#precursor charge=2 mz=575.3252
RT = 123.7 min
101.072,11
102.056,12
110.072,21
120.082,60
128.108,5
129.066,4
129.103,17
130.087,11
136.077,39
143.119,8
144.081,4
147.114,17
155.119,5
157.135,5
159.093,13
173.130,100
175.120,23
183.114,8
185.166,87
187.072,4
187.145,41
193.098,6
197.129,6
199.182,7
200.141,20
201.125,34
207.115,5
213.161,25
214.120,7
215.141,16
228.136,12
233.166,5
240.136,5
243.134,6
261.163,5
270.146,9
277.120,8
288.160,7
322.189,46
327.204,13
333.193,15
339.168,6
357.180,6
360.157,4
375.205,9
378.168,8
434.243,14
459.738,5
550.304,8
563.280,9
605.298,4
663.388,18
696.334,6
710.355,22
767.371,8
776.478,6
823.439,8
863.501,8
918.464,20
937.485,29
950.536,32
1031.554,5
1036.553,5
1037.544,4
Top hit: LVNLFETWK - 90%
Error: +11.2 ppm
From protein: CID domain-containing protein (CAALFM_C601920CA, A0A1D8PPQ9)
Protein positions: 101-109
Residues whose order the peaks leave open: none
Explained peaks: 102.056: immonium E | 120.082: immonium F | 129.103: y1-H2O | 130.087: y1-NH3 | 147.114: y1 | 159.093: immonium W | 185.166: a2 | 213.161: b2 | 327.204: b3 | 333.193: y2 | 360.157: internal FET-H2O | 375.205: internal NLF | 378.168: internal FET | 434.243: y3 | 563.280: y4 | 710.355: y5 | 823.439: y6 | 937.485: y7 | 1036.553: y8

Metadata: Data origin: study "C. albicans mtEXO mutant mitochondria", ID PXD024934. The sample was taken from Candida albicans. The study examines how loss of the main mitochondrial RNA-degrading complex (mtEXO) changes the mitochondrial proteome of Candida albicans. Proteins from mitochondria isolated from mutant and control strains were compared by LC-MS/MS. Sample details: material: isolated mitochondria; extract: FASP trypsin digest. Protease: trypsin. These are HCD spectra acquired on LTQ Orbitrap Elite.